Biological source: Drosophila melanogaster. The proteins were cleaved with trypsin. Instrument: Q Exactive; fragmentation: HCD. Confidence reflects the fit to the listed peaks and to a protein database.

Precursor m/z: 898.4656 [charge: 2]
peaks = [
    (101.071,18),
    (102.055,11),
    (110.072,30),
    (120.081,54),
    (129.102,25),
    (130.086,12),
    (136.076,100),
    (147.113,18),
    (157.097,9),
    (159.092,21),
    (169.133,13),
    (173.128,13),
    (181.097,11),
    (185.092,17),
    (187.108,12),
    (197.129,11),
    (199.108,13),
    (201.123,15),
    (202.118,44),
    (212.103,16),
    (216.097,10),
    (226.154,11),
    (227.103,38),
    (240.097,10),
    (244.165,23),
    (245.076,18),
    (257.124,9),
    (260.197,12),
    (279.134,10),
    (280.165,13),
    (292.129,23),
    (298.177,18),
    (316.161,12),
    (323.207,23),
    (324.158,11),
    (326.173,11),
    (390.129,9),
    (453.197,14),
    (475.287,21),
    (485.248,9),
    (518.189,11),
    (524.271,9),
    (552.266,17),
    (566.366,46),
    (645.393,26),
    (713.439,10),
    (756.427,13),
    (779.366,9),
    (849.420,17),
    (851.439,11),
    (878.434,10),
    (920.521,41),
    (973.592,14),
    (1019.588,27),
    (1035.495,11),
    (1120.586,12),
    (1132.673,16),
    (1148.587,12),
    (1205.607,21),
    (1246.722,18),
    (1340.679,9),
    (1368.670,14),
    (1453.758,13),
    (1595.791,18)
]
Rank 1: EDYQQLVFQGLSQLK
Confidence: 0.99
Next best: nothing close
Modified residues: none
Chemical formula: C81H126N20O26
Explained intensity: 37%
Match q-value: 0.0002
Order not shown by the fragments: E1-D2, Y3-Q5, F8-Q9, G10-L11, S12-Q13
Fragment ions: imm(Q) (101.07); a_1 (102.06); imm(F) (120.08); y_1-H2O (129.10); y_1-NH3 (130.09); imm(Y) (136.08); y_1 (147.11); b_2 (245.08); y_2 (260.20); b_3-H2O (390.13); y_4 (475.29); b_4-H2O (518.19); y_6 (645.39); y_7-NH3 (756.43); y_8 (920.52); y_9 (1019.59); y_10 (1132.67)